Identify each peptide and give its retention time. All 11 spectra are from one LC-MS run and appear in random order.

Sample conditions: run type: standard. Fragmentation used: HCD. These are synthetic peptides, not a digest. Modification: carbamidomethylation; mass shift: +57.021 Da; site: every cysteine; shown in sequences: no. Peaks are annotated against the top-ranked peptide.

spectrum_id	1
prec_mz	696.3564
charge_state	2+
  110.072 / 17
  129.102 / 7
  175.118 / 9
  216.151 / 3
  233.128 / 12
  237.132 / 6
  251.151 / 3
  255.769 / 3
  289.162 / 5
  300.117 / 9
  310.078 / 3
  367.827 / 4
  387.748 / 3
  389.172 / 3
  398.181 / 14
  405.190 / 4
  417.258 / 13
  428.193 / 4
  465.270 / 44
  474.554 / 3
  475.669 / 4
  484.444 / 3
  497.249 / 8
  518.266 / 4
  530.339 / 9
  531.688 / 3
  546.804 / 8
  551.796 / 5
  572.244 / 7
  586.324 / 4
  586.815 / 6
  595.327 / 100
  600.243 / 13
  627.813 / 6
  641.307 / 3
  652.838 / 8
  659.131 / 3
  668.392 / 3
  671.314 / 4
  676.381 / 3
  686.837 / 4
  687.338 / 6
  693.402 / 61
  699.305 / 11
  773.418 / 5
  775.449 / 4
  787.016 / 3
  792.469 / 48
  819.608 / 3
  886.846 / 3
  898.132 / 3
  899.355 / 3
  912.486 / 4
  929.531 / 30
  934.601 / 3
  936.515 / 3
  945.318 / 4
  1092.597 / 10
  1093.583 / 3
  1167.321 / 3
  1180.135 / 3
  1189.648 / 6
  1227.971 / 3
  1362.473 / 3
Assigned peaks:
175.118	y1
289.162	y2
417.258	y3
530.339	y4
693.402	y5
792.469	y6
929.531	y7
465.270	y7^2
1092.597	y8
546.804	y8^2
1189.648	y9
595.327	y9^2
652.838	y10^2
300.117	b3
600.243	b5
699.305	b6
676.381	y5-NH3
775.449	y6-NH3
586.815	y9-NH3^2
572.244	a5
671.314	a6
237.132	int. HV
398.181	int. PYH
497.249	int. PYHV
110.072	imm H
Leading candidate: SDPYHVYIKNR 0.99
Retention time: 23.3 min

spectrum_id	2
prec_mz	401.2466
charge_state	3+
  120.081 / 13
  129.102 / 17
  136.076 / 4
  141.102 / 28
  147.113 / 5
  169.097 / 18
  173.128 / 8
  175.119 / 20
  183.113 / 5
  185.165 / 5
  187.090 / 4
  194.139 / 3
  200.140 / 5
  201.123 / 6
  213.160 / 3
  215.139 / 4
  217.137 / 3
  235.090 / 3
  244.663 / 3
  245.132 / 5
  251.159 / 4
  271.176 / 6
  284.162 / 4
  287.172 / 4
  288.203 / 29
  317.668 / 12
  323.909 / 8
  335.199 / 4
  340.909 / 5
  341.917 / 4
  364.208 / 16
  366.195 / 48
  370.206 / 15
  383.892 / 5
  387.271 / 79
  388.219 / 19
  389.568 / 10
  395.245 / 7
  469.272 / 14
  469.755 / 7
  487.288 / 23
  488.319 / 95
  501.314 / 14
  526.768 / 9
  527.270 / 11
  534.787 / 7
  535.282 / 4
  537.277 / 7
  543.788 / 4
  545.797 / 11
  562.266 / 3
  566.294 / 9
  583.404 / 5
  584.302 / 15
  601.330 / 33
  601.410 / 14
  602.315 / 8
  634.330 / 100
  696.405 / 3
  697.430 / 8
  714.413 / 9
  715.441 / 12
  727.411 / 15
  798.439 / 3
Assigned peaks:
175.119	y1
288.203	y2
387.271	y3
194.139	y3^2
488.319	y4
244.663	y4^2
715.441	y6
287.172	b3
388.219	b4
487.288	b5
601.330	b6
714.413	b7
271.176	y2-NH3
697.430	y6-H2O
370.206	b4-H2O
469.272	b5-H2O
584.302	b6-NH3
696.405	b7-H2O
798.439	b8-NH3
395.245	parent-H2O^3
173.128	int. TV-CO
183.113	int. TV-H2O
185.165	int. VI-CO
201.123	int. TV
213.160	int. VI
215.139	int. LT
Leading candidate: KSATVNLTVIR 0.98
Retention time: 30.8 min

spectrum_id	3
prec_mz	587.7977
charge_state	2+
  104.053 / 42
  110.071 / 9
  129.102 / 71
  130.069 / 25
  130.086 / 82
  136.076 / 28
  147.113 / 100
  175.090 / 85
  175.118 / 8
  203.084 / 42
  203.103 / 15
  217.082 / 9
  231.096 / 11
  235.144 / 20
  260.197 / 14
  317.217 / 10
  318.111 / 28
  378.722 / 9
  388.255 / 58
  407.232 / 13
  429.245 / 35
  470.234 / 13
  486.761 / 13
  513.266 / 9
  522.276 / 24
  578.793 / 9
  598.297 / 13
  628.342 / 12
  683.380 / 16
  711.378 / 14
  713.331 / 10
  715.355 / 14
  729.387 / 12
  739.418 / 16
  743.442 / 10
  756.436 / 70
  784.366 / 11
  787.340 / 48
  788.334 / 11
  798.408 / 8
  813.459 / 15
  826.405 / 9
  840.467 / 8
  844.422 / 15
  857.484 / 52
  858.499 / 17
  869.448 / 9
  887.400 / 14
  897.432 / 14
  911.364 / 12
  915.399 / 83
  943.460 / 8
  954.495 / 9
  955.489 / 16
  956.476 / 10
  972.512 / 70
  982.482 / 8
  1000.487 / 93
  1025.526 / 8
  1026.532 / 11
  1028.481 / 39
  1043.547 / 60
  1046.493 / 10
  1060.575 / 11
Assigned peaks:
147.113	y1
260.197	y2
317.217	y3
388.255	y4
756.436	y7
378.722	y7^2
857.484	y8
429.245	y8^2
972.512	y9
486.761	y9^2
1043.547	y10
522.276	y10^2
203.084	b2
318.111	b3
787.340	b7
915.399	b9
1028.481	b10
129.102	y1-H2O
130.086	y1-NH3
840.467	y8-NH3
954.495	y9-H2O
955.489	y9-NH3
1025.526	y10-H2O
1026.532	y10-NH3
175.090	a2
887.400	a9
1000.487	a10
578.793	parent-H2O^2
217.082	int. DT
470.234	int. DTPR
104.053	imm M
Leading candidate: MADTPRDAGLK 0.99
Retention time: 18.8 min

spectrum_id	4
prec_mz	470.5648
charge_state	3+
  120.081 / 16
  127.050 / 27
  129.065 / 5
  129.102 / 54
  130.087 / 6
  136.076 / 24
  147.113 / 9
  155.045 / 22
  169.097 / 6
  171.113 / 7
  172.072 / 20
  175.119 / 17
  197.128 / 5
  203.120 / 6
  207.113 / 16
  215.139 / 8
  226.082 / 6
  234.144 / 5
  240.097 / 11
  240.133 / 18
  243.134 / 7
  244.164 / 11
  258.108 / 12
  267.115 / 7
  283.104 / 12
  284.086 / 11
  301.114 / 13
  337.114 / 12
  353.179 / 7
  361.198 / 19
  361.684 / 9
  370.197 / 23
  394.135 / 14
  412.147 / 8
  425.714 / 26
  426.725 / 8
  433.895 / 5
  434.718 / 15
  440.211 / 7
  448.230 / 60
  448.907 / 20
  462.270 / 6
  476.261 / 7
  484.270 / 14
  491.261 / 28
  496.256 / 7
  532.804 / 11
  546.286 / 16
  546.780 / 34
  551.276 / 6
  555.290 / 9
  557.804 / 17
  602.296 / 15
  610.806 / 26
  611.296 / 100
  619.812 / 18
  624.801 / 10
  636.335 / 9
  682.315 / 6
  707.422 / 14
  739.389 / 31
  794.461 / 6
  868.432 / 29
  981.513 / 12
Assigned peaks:
175.119	y1
361.198	y2
448.230	y3
611.296	y4
739.389	y5
370.197	y5^2
868.432	y6
434.718	y6^2
981.513	y7
491.261	y7^2
555.290	y8^2
619.812	y9^2
172.072	b2
301.114	b3
361.684	y5-NH3^2
425.714	y6-H2O^2
546.286	y8-H2O^2
546.780	y8-NH3^2
610.806	y9-H2O^2
155.045	b2-NH3
283.104	b3-H2O
284.086	b3-NH3
412.147	b4-NH3
215.139	int. IE-CO
240.097	int. EQ-H2O
243.134	int. IE
258.108	int. EQ
136.076	imm Y
Leading candidate: GNEQIEKYSWR 0.99
Retention time: 27.4 min

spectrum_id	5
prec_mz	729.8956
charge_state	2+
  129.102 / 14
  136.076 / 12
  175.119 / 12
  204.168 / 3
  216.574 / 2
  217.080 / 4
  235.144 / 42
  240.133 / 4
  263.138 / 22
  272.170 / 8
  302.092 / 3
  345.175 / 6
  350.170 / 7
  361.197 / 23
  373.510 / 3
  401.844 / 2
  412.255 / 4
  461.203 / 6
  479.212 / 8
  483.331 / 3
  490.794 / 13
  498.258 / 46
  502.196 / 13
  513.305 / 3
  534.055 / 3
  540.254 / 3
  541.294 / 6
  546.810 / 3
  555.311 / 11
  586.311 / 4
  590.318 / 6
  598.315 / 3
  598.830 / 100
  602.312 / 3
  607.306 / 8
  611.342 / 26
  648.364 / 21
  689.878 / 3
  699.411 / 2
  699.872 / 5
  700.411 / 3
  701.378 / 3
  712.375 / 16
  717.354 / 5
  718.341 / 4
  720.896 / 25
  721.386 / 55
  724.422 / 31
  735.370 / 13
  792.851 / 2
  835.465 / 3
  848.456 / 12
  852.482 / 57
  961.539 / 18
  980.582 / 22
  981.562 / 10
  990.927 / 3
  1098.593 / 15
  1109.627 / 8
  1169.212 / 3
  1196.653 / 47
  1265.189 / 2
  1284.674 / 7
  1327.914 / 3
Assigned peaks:
175.119	y1
361.197	y2
498.258	y3
611.342	y4
724.422	y5
852.482	y6
980.582	y7
490.794	y7^2
1109.627	y8
555.311	y8^2
1196.653	y9
598.830	y9^2
648.364	y10^2
263.138	b2
350.170	b3
479.212	b4
607.306	b5
735.370	b6
848.456	b7
961.539	b8
1098.593	b9
1284.674	b10
835.465	y6-NH3
546.810	y8-NH3^2
590.318	y9-NH3^2
461.203	b4-H2O
717.354	b6-H2O
718.341	b6-NH3
541.294	b9-NH3^2
235.144	a2
720.896	parent-H2O^2
721.386	parent-NH3^2
217.080	int. SE
345.175	int. SEK
483.331	int. KQLI
136.076	imm Y
Leading candidate: YVSEKQLIHWR 0.99
Retention time: 30.7 min

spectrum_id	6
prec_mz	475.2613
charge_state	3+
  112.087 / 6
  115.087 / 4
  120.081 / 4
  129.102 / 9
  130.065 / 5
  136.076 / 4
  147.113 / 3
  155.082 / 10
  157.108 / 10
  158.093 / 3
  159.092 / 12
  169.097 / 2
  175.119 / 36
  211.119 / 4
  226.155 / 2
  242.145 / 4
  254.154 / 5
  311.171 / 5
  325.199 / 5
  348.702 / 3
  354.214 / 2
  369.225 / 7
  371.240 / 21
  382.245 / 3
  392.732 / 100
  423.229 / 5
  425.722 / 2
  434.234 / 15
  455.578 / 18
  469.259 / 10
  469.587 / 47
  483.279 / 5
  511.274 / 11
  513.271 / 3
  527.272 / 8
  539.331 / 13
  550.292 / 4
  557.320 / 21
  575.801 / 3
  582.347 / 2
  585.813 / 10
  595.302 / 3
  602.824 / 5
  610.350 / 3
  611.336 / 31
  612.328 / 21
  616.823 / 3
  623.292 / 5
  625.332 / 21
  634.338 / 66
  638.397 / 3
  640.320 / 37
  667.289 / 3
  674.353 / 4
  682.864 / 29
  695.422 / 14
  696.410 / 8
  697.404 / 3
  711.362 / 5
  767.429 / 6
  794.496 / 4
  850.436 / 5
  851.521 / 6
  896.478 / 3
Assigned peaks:
175.119	y1
371.240	y3
557.320	y4
392.732	y6^2
550.292	y8^2
585.813	y9^2
634.338	y10^2
423.229	y10^3
325.199	b3
511.274	b4
640.320	b5
711.362	b6
434.234	b7^2
527.272	b8^2
575.801	b9^2
625.332	b10^2
157.108	y1-H2O
158.093	y1-NH3
354.214	y3-NH3
348.702	y5-NH3^2
767.429	y6-NH3
896.478	y7-NH3
623.292	b5-NH3
850.436	b7-NH3
425.722	b7-NH3^2
616.823	b10-NH3^2
483.279	a4
612.328	a5
469.259	parent-H2O^3
469.587	parent-NH3^3
169.097	int. PA
112.087	imm R-NH3
159.092	imm W
Leading candidate: RPAWEARWPVR 0.99
Retention time: 31.7 min

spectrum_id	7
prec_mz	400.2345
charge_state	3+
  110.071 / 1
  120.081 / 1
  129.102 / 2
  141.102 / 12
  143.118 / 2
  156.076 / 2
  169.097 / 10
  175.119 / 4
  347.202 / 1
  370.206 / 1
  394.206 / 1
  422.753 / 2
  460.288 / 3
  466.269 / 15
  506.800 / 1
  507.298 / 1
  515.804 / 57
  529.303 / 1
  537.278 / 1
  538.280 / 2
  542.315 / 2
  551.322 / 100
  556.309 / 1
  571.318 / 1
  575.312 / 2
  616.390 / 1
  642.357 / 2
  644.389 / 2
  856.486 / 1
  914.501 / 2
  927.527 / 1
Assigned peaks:
175.119	y1
347.202	y3
460.288	y4
575.312	y5
422.753	y7^2
466.269	y8^2
515.804	y9^2
551.322	y10^2
169.097	b2
370.206	b7^2
914.501	y8-NH3
506.800	y9-H2O^2
542.315	y10-H2O^2
141.102	a2
507.298	y9-H2O^2 13C
Leading candidate: PAVSLRDITAR 0.99
Retention time: 31.9 min

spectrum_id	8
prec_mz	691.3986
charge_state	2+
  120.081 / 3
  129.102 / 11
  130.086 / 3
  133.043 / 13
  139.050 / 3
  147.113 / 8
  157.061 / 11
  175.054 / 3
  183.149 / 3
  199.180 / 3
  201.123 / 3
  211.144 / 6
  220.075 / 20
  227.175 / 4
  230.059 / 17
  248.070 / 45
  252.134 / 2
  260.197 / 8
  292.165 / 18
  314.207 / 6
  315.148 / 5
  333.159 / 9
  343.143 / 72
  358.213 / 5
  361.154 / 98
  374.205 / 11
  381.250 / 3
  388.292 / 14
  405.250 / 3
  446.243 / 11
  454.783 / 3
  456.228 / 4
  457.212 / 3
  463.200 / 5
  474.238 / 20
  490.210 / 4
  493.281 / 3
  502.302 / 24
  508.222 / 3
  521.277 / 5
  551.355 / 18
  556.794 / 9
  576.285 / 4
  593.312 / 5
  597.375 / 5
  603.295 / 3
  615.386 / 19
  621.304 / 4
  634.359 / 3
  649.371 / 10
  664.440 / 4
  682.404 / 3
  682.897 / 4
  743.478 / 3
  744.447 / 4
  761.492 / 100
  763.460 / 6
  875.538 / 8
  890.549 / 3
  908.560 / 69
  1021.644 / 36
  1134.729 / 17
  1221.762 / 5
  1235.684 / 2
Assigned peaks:
147.113	y1
260.197	y2
388.292	y3
551.355	y4
664.440	y5
761.492	y6
381.250	y6^2
908.560	y7
454.783	y7^2
1021.644	y8
1134.729	y9
1221.762	y10
248.070	b2
361.154	b3
474.238	b4
621.304	b5
1235.684	b10
129.102	y1-H2O
130.086	y1-NH3
230.059	b2-H2O
343.143	b3-H2O
456.228	b4-H2O
603.295	b5-H2O
133.043	a1
220.075	a2
333.159	a3
446.243	a4
593.312	a5
183.149	int. PI-CO
199.180	int. LL-CO
201.123	int. SL
211.144	int. PI
227.175	int. LL
292.165	int. YK
314.207	int. SLL
358.213	int. LFP
374.205	int. PIY
405.250	int. IYK
502.302	int. PIYK
521.277	int. FPIY
615.386	int. PIYKI
120.081	imm F
Leading candidate: CSLLFPIYKIK 0.99
Retention time: 46.6 min

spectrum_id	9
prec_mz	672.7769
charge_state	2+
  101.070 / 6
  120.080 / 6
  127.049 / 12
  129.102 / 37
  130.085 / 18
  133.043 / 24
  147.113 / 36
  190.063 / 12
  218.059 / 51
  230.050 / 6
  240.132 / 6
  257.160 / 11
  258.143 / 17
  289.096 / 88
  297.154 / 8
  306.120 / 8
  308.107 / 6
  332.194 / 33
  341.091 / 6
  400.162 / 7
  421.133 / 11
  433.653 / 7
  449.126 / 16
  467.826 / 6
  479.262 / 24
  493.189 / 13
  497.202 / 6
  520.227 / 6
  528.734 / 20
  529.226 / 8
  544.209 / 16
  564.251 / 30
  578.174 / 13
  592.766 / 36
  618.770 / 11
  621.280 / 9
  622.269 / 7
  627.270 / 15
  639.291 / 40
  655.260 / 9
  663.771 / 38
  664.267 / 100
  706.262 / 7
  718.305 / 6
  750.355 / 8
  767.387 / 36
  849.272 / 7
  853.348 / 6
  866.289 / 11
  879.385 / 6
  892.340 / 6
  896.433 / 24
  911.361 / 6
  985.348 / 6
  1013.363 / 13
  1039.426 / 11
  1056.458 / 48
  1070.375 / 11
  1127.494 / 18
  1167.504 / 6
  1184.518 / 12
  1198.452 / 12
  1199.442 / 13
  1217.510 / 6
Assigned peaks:
147.113	y1
332.194	y3
479.262	y4
639.291	y5
767.387	y6
896.433	y7
1056.458	y8
528.734	y8^2
1127.494	y9
564.251	y9^2
1184.518	y10
592.766	y10^2
218.059	b2
289.096	b3
449.126	b4
578.174	b5
706.262	b6
866.289	b7
433.653	b7^2
1013.363	b8
1070.375	b9
1198.452	b10
129.102	y1-H2O
130.085	y1-NH3
257.160	y2-H2O
258.143	y2-NH3
622.269	y5-NH3
750.355	y6-NH3
1039.426	y8-NH3
520.227	y8-NH3^2
1167.504	y10-NH3
849.272	b7-NH3
133.043	a1
190.063	a2
421.133	a4
663.771	parent-H2O^2
664.267	parent-NH3^2
308.107	int. CF
493.189	int. CFGQ
101.070	imm Q
120.080	imm F
Leading candidate: CGACEKCFGQK 0.99
Retention time: 13.9 min

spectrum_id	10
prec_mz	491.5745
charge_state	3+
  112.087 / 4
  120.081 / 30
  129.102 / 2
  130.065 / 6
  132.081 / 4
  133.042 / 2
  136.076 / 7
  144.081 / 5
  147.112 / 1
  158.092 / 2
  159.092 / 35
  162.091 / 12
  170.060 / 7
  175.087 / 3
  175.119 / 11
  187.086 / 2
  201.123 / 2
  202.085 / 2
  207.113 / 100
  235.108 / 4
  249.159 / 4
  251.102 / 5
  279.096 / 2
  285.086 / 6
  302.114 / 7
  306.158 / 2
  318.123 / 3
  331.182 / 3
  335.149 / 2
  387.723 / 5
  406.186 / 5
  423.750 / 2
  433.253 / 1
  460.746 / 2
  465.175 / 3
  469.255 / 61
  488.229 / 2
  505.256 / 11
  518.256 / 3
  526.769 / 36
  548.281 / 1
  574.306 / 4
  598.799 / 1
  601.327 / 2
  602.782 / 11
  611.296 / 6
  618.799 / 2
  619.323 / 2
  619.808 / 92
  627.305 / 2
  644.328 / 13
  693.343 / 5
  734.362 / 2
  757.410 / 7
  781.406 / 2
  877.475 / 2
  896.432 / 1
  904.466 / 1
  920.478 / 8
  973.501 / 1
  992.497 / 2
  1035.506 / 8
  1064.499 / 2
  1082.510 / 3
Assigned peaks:
175.119	y1
335.149	y2
406.186	y3
505.256	y4
331.182	y5^2
387.723	y6^2
469.255	y7^2
526.769	y8^2
619.808	y9^2
693.343	y10^2
235.108	b2
158.092	y1-NH3
318.123	y2-NH3
488.229	y4-NH3
644.328	y5-NH3
757.410	y6-NH3
920.478	y7-NH3
460.746	y7-NH3^2
1035.506	y8-NH3
518.256	y8-NH3^2
611.296	y9-NH3^2
207.113	a2
251.102	int. DY-CO
279.096	int. DY
302.114	int. WD
433.253	int. YIR
465.175	int. WDY
548.281	int. DYIR
112.087	imm R-NH3
120.081	imm F
133.042	imm C(cam)
136.076	imm Y
159.092	imm W
Leading candidate: SFWDYIRVACR 0.99
Retention time: 48.0 min

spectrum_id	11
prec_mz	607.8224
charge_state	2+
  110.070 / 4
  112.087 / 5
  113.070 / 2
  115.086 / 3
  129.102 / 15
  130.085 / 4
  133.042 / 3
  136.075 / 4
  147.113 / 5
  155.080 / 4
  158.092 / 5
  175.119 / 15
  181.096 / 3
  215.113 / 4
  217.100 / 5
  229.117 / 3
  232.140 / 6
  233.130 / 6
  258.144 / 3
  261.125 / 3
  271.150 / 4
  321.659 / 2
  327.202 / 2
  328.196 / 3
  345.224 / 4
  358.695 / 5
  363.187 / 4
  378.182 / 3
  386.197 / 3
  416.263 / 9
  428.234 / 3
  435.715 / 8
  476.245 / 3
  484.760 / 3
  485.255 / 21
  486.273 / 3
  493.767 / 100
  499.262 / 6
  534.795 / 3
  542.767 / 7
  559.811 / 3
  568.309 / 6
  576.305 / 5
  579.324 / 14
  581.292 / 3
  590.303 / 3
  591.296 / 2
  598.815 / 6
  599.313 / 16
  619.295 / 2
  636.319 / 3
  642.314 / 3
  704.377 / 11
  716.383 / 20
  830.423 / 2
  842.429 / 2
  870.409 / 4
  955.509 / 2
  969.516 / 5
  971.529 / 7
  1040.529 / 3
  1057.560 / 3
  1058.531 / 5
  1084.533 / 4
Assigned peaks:
175.119	y1
232.140	y2
345.224	y3
416.263	y4
579.324	y5
716.383	y6
358.695	y6^2
493.767	y9^2
229.117	b2
499.262	b5
636.319	b6
435.715	b8^2
1040.529	b10
158.092	y1-NH3
215.113	y2-NH3
328.196	y3-NH3
428.234	y7-NH3^2
485.255	y9-NH3^2
1084.533	y10-NH3
542.767	y10-NH3^2
619.295	b6-NH3
258.144	a3
598.815	parent-H2O^2
599.313	parent-NH3^2
271.150	int. GGR
110.070	imm H
112.087	imm R-NH3
136.075	imm Y
Leading candidate: LDGGRHYALGR 0.99
Retention time: 17.8 min